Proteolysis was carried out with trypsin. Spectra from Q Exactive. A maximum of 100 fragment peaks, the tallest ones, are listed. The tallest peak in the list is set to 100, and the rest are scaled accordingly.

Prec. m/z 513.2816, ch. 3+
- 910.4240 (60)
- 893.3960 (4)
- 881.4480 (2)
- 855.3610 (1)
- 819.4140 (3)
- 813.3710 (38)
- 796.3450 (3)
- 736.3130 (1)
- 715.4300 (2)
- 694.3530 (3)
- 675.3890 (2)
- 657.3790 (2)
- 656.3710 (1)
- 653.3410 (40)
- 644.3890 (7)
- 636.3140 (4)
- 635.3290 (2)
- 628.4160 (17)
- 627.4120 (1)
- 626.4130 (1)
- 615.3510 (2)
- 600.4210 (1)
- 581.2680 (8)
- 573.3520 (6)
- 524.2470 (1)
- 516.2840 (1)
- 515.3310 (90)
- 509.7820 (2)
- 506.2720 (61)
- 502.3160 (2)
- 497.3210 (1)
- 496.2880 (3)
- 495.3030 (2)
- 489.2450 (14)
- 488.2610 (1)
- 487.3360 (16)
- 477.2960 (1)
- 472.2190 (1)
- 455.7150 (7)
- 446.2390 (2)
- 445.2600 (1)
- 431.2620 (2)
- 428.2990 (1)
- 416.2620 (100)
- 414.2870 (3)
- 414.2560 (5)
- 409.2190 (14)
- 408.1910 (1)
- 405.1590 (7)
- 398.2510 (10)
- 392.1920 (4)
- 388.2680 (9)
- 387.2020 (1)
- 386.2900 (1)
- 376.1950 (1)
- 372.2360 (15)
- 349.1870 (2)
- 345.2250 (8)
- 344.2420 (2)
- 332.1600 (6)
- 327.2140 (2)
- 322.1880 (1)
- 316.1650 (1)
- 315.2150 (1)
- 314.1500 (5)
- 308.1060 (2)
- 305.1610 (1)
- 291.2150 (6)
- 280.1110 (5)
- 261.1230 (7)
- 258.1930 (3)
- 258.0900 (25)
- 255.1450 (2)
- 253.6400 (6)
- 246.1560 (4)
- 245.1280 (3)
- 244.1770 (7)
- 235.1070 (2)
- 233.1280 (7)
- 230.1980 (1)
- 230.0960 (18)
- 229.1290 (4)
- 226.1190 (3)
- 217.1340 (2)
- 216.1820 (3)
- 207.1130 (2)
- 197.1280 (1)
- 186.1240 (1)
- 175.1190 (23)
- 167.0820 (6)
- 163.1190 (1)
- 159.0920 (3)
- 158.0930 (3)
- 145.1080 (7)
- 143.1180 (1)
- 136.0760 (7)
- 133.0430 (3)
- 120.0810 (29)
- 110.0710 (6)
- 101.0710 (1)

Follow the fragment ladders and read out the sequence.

The precursor is at m/z 513.2816, its charge is 3+, and its neutral mass is 1536.823 Da.

For the y series, read from the C-terminus and start from water plus a proton (19.018):
y1 175.1190: +156.1012 = R
y2 246.1560: +71.0370 = A
y3 409.2190: +163.0630 = Y
y4 506.2720: +97.0530 = P
y5 653.3410: +147.0690 = F
y6 813.3710: +160.0300 = C(+57.02)
y7 910.4240: +97.0530 = P
From the last y ion up to MH+: 627.41 = a stretch that the mass alone does not identify

Stepping through the b ions from the N-terminus, beginning from a proton (1.007):
b1 244.1770: +243.1697 = V with the terminal +144.10
b2 345.2250: +101.0480 = T
b3 416.2620: +71.0370 = A
b4 515.3310: +99.0690 = V
b5 628.4160: +113.0850 = L/I

The peptide assignment is (+144.10)-VTAVIPC(+57.02)FPYAR, for which the calculated mass is 1536.824 Da. Telling L from I takes more than these masses.

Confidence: 99%
Peaks accounted for: 175.12 y1 | 246.16 y2 | 409.22 y3 | 506.27 y4 | 253.64 y4²⁺ | 653.34 y5 | 813.37 y6 | 910.42 y7 | 455.72 y7²⁺ | 244.18 b1 | 345.23 b2 | 416.26 b3 | 515.33 b4 | 628.42 b5 | 158.09 y1-NH3 | 229.13 y2-NH3 | 392.19 y3-NH3 | 488.26 y4-H2O | 489.25 y4-NH3 | 245.13 y4-NH3²⁺ | 636.31 y5-NH3 | 796.35 y6-NH3 | 893.40 y7-NH3 | 327.21 b2-H2O | 398.25 b3-H2O | 497.32 b4-H2O | 216.18 a1 | 388.27 a3 | 487.34 a4 | 600.42 a5 | 207.11 internal-YA-CO | 230.10 internal-PC(+57.02)-CO | 233.13 internal-PY-CO | 235.11 internal-YA | 258.09 internal-PC(+57.02) | 261.12 internal-PY | 280.11 internal-C(+57.02)F-CO | 308.11 internal-C(+57.02)F | 332.16 internal-PYA | 405.16 internal-PC(+57.02)F | 408.19 internal-FPY | 736.31 internal-PC(+57.02)FPYA | 120.08 immonium F | 133.04 immonium C(cam) | 136.08 immonium Y | 145.11 tag ion